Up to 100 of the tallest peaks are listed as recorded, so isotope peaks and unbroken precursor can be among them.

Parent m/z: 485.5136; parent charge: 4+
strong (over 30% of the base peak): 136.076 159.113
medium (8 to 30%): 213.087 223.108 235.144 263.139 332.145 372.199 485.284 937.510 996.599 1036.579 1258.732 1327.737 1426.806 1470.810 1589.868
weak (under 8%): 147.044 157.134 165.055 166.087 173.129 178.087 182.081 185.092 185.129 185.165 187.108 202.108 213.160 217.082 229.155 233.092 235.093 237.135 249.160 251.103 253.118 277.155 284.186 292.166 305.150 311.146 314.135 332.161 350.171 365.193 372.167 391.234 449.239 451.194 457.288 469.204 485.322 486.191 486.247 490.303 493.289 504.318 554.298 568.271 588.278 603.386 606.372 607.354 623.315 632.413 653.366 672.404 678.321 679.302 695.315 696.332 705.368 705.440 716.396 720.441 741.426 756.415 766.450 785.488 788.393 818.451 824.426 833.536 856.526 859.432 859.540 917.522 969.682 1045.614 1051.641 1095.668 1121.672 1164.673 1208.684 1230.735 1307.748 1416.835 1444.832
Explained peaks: 235.093 y2 +DT, 332.145 y3 +P, 469.204 y4 +H, 568.271 y5 +V, 696.332 y6 +Q, 824.426 y7 +K, 937.510 y8 +L, 1036.579 y9 +V, 1164.673 y10 +K, 1327.737 y11 +Y, 1426.806 y12 +V, 1589.868 y13 +Y, 251.103 b2 +YS, 350.171 b3 +V, 217.082 y2-H2O, 314.135 y3-H2O, 451.194 y4-H2O, 678.321 y6-H2O, 679.302 y6-NH3, 233.092 b2-H2O, 332.161 b3-H2O, 223.108 a2, 159.113 int. SV-CO, 185.092 int. PD-CO, 185.165 int. VL-CO, 187.108 int. SV, 213.087 int. PD, 213.160 int. VL, 235.144 int. VY-CO, 237.135 int. VH, 263.139 int. VY, 292.166 int. YK, 365.193 int. QVH, 391.234 int. VYK, 449.239 int. SVYV, 490.303 int. VYKV, 493.289 int. KQVH, 504.318 int. YKVL, 554.298 int. YVYK, 136.076 imm(Y)
Best hit: YSVYVYKVLKQVHPDT
Confidence: firm
Formula: C92H139N21O25
Monoisotopic mass: 1938.0251 Da
Precursor mass error: +0.1 ppm
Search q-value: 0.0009

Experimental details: The study's record names Homo sapiens and Human immunodeficiency virus 1. Experimental condition: strain: CD4.221-C*12:02; material: B lymphoblastoid cells; treatment: HIV-1 NL4-3 PolV472A infection; genotype: virus Pol V472A mutant; time: 3 days post infection; extract: HLA class I peptides (W6/32 immunoprecipitation); fraction: even fraction pool. Protease digestion: not performed. What were the spectra measured on? Q Exactive HF.